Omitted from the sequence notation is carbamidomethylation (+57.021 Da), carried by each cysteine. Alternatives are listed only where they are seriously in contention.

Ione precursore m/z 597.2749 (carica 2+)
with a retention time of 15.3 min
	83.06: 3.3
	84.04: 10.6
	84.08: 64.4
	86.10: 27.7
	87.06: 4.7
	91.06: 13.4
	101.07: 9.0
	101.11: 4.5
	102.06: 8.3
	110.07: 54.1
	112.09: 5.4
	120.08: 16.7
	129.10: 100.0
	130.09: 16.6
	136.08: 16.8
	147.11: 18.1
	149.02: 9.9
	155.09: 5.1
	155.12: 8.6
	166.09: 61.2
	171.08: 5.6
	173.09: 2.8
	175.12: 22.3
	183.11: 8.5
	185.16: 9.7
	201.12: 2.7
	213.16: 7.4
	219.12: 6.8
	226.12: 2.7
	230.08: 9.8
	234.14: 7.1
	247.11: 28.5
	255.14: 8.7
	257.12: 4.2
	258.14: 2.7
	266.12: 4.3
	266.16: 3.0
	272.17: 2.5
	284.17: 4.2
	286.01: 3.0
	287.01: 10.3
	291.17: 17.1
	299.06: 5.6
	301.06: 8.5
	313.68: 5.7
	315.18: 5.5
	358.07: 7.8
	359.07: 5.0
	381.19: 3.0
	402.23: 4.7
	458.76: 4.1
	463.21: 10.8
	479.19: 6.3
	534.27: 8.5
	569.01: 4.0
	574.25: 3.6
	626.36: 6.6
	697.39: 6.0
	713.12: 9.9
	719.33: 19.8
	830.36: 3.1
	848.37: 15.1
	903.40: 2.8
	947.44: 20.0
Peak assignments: y(1) +K (147.11) | y(2) +S (234.14) | y(3) +G (291.17) | y(5) +GD (463.21) | y(8) +GAQ (719.33) | y(9) +E (848.37) | y(10) +V (947.44) | b(2) +VM[Oxidation] (247.11) | b(9) (903.40) | y(1)-H2O (129.10) | y(1)-NH3 (130.09) | y(6)-NH3 (574.25) | y(9)-H2O (830.36) | b(2)-CH4SO (183.11) | a(2) (219.12) | int(GAQ) (257.12) | Imm-E-H2O (84.04) | Imm-K-NH3 (84.08) | Imm-Q (101.07) | Imm-K (101.11) | Imm-E (102.06)
Likeliest peptide: VM[Oxidation]VEGAQGDGSK (very strong, 99%)
Modifications: oxidation on M2
Calculated mass: 1192.5394 Da
Mass error: -3.5 ppm
Matched intensity: 47%
Backbone bonds with an ion: 7 of 11
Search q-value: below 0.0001
Measured neutral mass: 1192.535 Da
Stretches of unproven order: V1-M2, G5-Q7, G8-D9

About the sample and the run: Organism of origin: Schistosoma mansoni. Recorded for this sample: material: male posterior third (back end); time: adult, 45 days after mouse infection; sex: male. The protease here was trypsin.